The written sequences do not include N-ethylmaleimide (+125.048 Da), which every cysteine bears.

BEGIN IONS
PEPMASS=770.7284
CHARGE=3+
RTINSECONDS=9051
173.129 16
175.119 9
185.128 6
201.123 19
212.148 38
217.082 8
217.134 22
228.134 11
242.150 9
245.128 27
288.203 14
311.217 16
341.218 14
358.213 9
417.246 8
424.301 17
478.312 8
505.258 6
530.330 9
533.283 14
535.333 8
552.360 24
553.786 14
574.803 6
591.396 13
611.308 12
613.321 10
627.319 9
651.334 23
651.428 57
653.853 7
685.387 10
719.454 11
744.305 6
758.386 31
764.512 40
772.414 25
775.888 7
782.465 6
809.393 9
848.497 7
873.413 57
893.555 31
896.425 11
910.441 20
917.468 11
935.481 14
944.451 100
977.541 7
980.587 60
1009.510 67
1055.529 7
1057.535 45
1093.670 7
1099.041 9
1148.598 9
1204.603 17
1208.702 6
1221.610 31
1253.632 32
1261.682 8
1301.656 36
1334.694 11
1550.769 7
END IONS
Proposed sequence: LSFEPHAQVPFIADCLELR, probability 99%
Elemental formula: C106H160N26O30S
Theoretical neutral mass: 2309.1514 Da
Intensity explained: 53%
Cleavages seen: 14 of 18
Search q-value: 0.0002
Neutral mass: 2309.163 Da
Residues whose order the peaks leave open: F3-E4, P5-Q8
Ions assigned: 175.119 is y1, 288.203 is y2, 417.246 is y3, 530.330 is y4, 758.386 is y5, 873.413 is y6, 944.451 is y7, 1057.535 is y8, 1204.603 is y9, 1301.656 is y10, 651.334 is y10^2, 917.468 is y15^2, 1055.529 is y17^2, 1099.041 is y18^2, 201.123 is b2, 910.441 is b8, 1009.510 is b9, 505.258 is b9^2, 553.786 is b10^2, 1253.632 is b11, 627.319 is b11^2, 173.129 is a2, 185.128 is internal IA, 217.134 is internal PF-CO, 228.134 is internal QV, 245.128 is internal PF, 358.213 is internal PFI, 533.283 is internal PHAQV

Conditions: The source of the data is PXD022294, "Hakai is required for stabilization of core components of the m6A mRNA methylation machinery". The sample was prepared from Drosophila melanogaster. The sample: strain: S2R+; material: cells; silac mix: Hakai knockdown (heavy) vs lacZ control knockdown (light), forward. Enzymatic digestion was performed using trypsin. The spectra come from Q Exactive Plus, and fragmentation was by HCD.